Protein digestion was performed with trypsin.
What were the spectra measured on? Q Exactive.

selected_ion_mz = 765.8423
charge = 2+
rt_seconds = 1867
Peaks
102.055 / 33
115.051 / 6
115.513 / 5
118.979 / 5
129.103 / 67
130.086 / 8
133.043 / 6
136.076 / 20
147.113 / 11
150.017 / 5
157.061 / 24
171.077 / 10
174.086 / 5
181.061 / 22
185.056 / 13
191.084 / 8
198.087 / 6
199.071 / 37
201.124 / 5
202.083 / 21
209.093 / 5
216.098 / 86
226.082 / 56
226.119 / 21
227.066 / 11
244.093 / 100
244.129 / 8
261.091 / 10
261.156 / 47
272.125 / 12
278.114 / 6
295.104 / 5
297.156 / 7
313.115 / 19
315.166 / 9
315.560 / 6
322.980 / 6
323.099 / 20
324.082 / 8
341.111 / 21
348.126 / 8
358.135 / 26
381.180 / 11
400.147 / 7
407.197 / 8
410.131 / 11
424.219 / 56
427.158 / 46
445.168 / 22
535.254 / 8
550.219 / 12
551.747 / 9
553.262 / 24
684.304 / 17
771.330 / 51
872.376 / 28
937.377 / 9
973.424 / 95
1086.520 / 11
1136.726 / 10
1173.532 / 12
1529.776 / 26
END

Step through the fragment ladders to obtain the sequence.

Precursor neutral mass is 1529.670 Da (m/z 765.8423, charge state 2+).

y series, read from the C-terminus, beginning at water plus a proton (19.018):
y1 147.113: +128.095 = K
y2 261.156: +114.043 = N
y3 424.219: +163.063 = Y
y4 553.262: +129.043 = E
y5 684.304: +131.042 = M
y6 771.330: +87.026 = S
y7 872.376: +101.046 = T
y8 973.424: +101.048 = T
y9 1086.520: +113.096 = L/I
y10 1173.532: +87.012 = S
Remainder from the last y ion to MH+: 357.15 = an unresolved gap

b series, read from the N-terminus, starting from a proton (1.007):
b2 244.093: +243.086 = a gap, perhaps D + Q, or E + N, or G + W
b3 358.135: +114.042 = N
b4 445.168: +87.033 = S

These steps get as far as [243.086]NSLTTSMEYNK, leaving the gaps open. Mass does not tell L from I, so L stands for either.

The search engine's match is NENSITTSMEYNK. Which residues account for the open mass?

- NE: calculated 243.086, observed 243.086
Its calculated mass is 1529.667 Da, and the precursor gives 1529.670.

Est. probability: 0.99
Identified fragments: 147.113 y1, 261.156 y2, 424.219 y3, 553.262 y4, 684.304 y5, 771.330 y6, 872.376 y7, 973.424 y8, 1086.520 y9, 1173.532 y10, 244.093 b2, 358.135 b3, 445.168 b4, 129.103 y1-H2O, 130.086 y1-NH3, 244.129 y2-NH3, 407.197 y3-NH3, 535.254 y4-H2O, 226.082 b2-H2O, 227.066 b2-NH3, 341.111 b3-NH3, 427.158 b4-H2O, 216.098 a2, 174.086 internal NS-CO, 201.124 internal SI, 202.083 internal NS, 261.091 internal ME, 278.114 internal YN, 297.156 internal NSI-H2O, 315.166 internal NSI, 102.055 E immonium, 136.076 Y immonium